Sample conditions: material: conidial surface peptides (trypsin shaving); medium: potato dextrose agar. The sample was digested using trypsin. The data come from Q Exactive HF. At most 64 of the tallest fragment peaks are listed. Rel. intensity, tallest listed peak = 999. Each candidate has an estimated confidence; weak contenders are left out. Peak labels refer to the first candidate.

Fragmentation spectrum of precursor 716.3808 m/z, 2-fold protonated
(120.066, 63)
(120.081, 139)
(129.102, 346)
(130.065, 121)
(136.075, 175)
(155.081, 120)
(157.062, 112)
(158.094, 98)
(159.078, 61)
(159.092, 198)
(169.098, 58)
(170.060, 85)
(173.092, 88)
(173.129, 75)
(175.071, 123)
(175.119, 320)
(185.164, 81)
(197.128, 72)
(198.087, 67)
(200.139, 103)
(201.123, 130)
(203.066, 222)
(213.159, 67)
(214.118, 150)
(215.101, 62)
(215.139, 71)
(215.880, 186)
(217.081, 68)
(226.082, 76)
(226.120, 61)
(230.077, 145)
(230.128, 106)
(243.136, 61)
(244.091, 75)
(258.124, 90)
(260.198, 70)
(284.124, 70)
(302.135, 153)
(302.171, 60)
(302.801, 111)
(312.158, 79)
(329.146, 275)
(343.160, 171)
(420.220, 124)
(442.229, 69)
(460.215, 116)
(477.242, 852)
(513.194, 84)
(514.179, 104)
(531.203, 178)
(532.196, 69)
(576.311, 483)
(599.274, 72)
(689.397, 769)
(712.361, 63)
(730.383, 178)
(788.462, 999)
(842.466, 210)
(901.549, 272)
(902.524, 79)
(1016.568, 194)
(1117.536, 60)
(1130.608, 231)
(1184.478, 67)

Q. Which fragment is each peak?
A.
* 158.09 = y1-NH3
* 175.07 = a2
* 175.12 = y1
* 185.16 = IV-CO internal
* 203.07 = b2
* 213.16 = IV internal
* 214.12 = VN internal
* 215.10 = DV internal
* 230.08 = ND internal
* 284.12 = b3-H2O
* 302.14 = b3
* 329.15 = DVN internal
* 343.16 = NDI internal
* 420.22 = y4
* 442.23 = VNDI internal
* 460.22 = y5-NH3
* 477.24 = y5
* 513.19 = b5-H2O
* 514.18 = b5-NH3
* 531.20 = b5
* 576.31 = y6
* 689.40 = y7
* 788.46 = y8
* 901.55 = y9
* 1016.57 = y10
* 1130.61 = y11

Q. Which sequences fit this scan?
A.
#1 SDVNDIVLVGGSTR [0.90]

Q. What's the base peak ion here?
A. m/z: 788.462 | Ion: y8 | Description: the last 8 residues (VLVGGSTR), charge 1+

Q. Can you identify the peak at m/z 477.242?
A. m/z 477.242 is assigned as y5, that is, the last 5 residues (GGSTR), charge 1+.